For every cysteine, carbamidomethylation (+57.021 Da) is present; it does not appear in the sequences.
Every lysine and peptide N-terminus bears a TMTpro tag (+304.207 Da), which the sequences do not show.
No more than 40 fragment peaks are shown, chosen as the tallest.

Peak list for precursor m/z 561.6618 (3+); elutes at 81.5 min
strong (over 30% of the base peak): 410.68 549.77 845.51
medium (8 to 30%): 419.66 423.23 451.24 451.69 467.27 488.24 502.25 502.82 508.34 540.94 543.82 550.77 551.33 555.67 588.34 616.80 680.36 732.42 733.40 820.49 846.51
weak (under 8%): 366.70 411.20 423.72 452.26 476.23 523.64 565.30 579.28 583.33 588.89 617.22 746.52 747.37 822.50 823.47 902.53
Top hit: LAGWLGTDGGK 99%
Chemical formula: C64[13C]14H125N15[15N]4O21; Precursor mass error: -0.8 ppm; Matched intensity: 58%; Cleavages seen: 7 of 10; From protein: Na(+)/H(+) antiporter (KY5_3386, A0A291QAC9); Observed mass: 1681.964 Da; Order not fixed by the main ion series: L1-W4
Fragment matches: 451.24 = y1 | 508.34 = y2 | 565.30 = y3 | 680.36 = y4 | 419.66 = y6++ | 476.23 = y7++ | 732.42 = b4 | 845.51 = b5 | 423.23 = b5++ | 902.53 = b6 | 451.69 = b6++ | 502.25 = b7++ | 588.34 = b9++ | 616.80 = b10++ | 410.68 = y6-H2O++ | 467.27 = y7-H2O++ | 579.28 = b9-H2O++ | 555.67 = prec-H2O+++ | 733.40 = b4 iso1 | 846.51 = b5 iso1

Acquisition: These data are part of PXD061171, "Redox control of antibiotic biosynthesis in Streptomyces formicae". Sample source (organism): Streptomyces formicae. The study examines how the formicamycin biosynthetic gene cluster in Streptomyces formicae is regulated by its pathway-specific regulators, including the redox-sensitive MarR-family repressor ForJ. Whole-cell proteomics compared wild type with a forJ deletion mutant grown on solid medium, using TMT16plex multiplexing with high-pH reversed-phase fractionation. The sample: material: whole-cell biomass; medium: SFM agar; time: 5 days growth. Proteolysis: trypsin. These are CID spectra acquired on Orbitrap Eclipse. Fragment masses are of low resolution, good to about 0.5 m/z.